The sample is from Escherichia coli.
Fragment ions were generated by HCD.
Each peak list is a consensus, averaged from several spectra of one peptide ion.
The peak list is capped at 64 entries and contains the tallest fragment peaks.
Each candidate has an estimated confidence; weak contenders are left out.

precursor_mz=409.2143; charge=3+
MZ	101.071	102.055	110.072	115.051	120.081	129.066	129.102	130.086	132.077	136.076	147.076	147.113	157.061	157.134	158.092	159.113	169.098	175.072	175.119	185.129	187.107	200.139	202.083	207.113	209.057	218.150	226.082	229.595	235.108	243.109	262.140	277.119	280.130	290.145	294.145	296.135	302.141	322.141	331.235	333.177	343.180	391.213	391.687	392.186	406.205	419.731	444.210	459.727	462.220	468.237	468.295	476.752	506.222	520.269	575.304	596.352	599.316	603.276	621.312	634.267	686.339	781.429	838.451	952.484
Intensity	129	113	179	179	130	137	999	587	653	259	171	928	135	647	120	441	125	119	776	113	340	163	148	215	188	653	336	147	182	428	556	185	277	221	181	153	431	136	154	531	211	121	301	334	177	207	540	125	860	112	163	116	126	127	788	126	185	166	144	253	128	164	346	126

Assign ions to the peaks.
147.113: y1 +K; 218.150: y2 +A; 331.235: y3 +I; 468.295: y4 +H; 596.352: y5 +Q; 781.429: y7 +GQ; 838.451: y8 +G; 419.731: y8^2; 476.752: y9^2 +N; 520.269: y10^2 +S; 187.107: b2 +VS; 129.102: y1-18; 130.086: y1-17; 200.139: y2-18; 468.237: y9-17^2; 169.098: b2-18; 159.113: a2; 243.109: internal GGQ; 101.071: Imm-Q; 110.072: Imm-H

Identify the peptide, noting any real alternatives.
1) VSSNGGQQHIAK - 0.99

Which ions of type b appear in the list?
b2.

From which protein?
Tol-Pal system protein TolB (tolB, P0A855), residues 349 to 360.